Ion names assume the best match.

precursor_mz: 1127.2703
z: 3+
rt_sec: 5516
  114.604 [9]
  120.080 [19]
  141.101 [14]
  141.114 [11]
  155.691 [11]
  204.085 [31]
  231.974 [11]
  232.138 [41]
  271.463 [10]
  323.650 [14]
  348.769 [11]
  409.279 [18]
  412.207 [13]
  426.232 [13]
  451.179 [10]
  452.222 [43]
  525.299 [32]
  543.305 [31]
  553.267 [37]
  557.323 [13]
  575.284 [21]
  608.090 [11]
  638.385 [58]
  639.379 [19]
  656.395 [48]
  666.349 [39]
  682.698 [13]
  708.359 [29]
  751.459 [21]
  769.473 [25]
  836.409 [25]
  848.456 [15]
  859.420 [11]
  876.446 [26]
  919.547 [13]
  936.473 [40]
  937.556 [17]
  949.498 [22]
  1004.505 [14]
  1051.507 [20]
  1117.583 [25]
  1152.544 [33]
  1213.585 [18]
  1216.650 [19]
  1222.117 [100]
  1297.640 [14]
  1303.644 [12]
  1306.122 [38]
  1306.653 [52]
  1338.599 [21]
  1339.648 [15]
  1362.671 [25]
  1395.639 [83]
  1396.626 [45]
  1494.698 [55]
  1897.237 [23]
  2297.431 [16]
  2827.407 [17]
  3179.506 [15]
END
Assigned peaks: 232.138 is y2, 452.222 is y4, 525.299 is b5-18, 543.305 is b5, 553.267 is y5, 638.385 is b6-18, 656.395 is b6, 666.349 is y6, 751.459 is b7-18, 769.473 is b7, 859.420 is y17-18^2, 919.547 is b9-18, 936.473 is y9, 937.556 is b9, 1051.507 is y10, 1152.544 is y11, 1213.585 is y24-17^2, 1222.117 is y24^2, 1297.640 is y26-17^2, 1306.122 is y26^2, 1338.599 is y13, 1362.671 is y27^2, 1395.639 is y14, 1494.698 is y15
Best match: IVTQTILPAPPSVNNVQIVGDATDGNVLTGYGR
ID confidence: 0.90
Elemental formula: C148H243N41O49; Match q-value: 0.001; Source protein: Ig-like domain-containing protein (MARPO_0023s0068, A0A2R6XCJ3); Residues whose order the peaks leave open: I1-T5, P8-A9, P10-I18, D21-A22, G25-V27, G30-Y31, G32-R33

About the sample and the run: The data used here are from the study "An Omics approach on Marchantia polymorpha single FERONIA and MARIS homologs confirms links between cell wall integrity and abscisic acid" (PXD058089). organism=Marchantia polymorpha. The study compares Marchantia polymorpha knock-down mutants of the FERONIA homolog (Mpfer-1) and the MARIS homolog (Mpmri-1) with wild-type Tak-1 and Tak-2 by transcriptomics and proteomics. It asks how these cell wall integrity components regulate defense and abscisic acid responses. Sample details: run type: fraction series; material: thallus with rhizoids; pooled conditions: Tak-1, Tak-2, Mpfer-1, Mpmri-1; extract: strong cation exchange fractionation; fraction: SCX fraction 6. The peptides come from proteins digested with trypsin. Precursors were fragmented using HCD; instrument: Q Exactive Plus.